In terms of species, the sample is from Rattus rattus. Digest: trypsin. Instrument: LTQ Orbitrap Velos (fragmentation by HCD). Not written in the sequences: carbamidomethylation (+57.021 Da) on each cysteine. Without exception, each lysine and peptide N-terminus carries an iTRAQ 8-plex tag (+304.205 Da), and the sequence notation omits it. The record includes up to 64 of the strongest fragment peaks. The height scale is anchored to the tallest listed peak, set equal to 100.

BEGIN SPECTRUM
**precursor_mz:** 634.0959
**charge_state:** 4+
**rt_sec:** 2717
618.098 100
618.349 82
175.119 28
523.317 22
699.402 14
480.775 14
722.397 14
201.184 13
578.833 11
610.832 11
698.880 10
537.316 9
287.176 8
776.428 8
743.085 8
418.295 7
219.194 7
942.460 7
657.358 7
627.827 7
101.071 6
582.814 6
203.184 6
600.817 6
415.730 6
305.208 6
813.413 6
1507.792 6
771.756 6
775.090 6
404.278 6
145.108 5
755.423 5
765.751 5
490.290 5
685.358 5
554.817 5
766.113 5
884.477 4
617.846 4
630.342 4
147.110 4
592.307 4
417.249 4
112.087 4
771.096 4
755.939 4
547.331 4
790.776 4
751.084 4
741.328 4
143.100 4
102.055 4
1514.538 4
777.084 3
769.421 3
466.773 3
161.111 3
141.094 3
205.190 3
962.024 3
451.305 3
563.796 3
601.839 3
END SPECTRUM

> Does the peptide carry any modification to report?
Yes. Reportable: oxidation on M7.

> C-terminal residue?
R, that is, arginine.

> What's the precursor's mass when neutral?
The m/z less the proton mass (1.00728), all multiplied by 4, is 2532.354 Da.

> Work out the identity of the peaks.
175.119 = y1 +R | 417.249 = y3 +LE | 287.176 = y4^2+ +R | 415.730 = y6^2+ +QE | 600.817 = y9^2+ +QIE | 657.358 = y10^2+ +L | 418.295 = b1 +L | 547.331 = b2 +E | 480.775 = b5^2+ +REQ | 537.316 = b6^2+ +I | 610.832 = b7^2+ +M(+15.99) | 685.358 = y5-NH3 | 813.413 = y6-NH3 | 942.460 = y7-NH3 | 592.307 = y9-NH3^2+ | 601.839 = b7-H2O^2+ | 722.397 = b9-H2O^2+ | 618.098 = precursor-CH4SO^4+ | 101.071 = immonium Q | 102.055 = immonium E | 112.087 = immonium R-NH3 | 305.208 = whole tag | 618.349 = precursor-CH4SO^4+ isotope

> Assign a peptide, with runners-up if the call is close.
LEREQIM(+15.99)LQIEQERLER
Match probability: 99%

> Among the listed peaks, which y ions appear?
y1, y3, y4, y6, y9 and y10.